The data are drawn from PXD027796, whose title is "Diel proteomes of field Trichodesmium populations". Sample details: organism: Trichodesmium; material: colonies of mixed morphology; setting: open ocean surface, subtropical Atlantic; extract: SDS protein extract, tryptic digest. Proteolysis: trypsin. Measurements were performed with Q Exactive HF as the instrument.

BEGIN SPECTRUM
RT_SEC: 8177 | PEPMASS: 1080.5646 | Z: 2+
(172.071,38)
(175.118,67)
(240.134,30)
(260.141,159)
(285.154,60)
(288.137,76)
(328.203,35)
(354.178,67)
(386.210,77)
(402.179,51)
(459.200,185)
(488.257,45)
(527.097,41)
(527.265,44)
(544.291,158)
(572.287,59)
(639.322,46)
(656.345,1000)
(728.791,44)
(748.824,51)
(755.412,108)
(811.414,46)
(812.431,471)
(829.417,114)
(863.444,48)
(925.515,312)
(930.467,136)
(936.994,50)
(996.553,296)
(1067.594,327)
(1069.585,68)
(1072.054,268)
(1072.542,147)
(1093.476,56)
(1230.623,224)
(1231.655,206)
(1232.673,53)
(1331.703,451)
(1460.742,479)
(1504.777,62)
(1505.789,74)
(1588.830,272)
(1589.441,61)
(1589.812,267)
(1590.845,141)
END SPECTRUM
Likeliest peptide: C[Propionamide]LNGLKETYAALGVPAGNAAR (prob. 75%)
Peak annotations:
mz,ion
175.12,y1 +R
488.26,y5
656.35,y7 +PA
755.41,y8 +V
812.43,y9 +G
925.52,y10 +L
996.55,y11 +A
1067.59,y12 +A
1331.70,y14 +TY
1460.74,y15 +E
1588.83,y16 +K
936.99,y19^2 +NGL
288.14,b2 +C[Propionamide]L
402.18,b3 +N
459.20,b4 +G
572.29,b5 +L
829.42,b7 +KE
930.47,b8 +T
1504.78,b14
639.32,y7-NH3
811.41,b7-H2O
260.14,a2
544.29,a5
1072.05,parent-NH3^2
172.07,internal NG
285.15,internal LNG
1505.79,b14 iso1